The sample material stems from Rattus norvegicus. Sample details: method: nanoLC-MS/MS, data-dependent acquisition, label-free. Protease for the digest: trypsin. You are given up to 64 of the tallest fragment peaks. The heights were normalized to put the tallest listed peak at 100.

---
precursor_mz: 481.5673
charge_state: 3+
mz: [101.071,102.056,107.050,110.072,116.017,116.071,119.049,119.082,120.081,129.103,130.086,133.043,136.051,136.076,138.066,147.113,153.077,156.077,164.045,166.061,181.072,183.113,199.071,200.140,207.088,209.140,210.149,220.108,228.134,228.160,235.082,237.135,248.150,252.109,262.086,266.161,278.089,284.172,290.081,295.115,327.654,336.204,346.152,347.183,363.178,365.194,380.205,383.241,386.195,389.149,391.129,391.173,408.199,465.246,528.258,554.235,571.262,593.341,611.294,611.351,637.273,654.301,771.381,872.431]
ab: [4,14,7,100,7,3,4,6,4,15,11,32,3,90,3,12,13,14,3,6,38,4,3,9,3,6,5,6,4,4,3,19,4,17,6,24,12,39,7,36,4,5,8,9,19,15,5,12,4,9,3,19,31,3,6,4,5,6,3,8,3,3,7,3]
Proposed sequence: [+43.0058]-HNLYTC[+57.0215]EVVHK
Match probability: 75%
Identified fragments:
102.056 → E immonium
110.072 → H immonium
129.103 → y1-H2O
130.086 → y1-NH3
133.043 → C(cam) immonium
136.076 → Y immonium
147.113 → y1
153.077 → a1
181.072 → b1
200.140 → internal NL-CO
209.140 → internal VH-CO
228.134 → internal NL
237.135 → internal VH
262.086 → internal TC[+57.0215]
266.161 → y2-H2O
278.089 → b2-NH3
284.172 → y2
290.081 → internal C[+57.0215]E
295.115 → b2
327.654 → b5-H2O^2+
336.204 → internal VVH
380.205 → a3
383.241 → y3
386.195 → y6^2+
389.149 → internal C[+57.0215]EV
391.129 → internal TC[+57.0215]E
391.173 → b3-NH3
408.199 → b3
465.246 → internal EVVH
554.235 → b4-NH3
571.262 → b4
593.341 → y5-H2O
611.351 → y5
654.301 → b5-H2O
771.381 → y6
872.431 → y7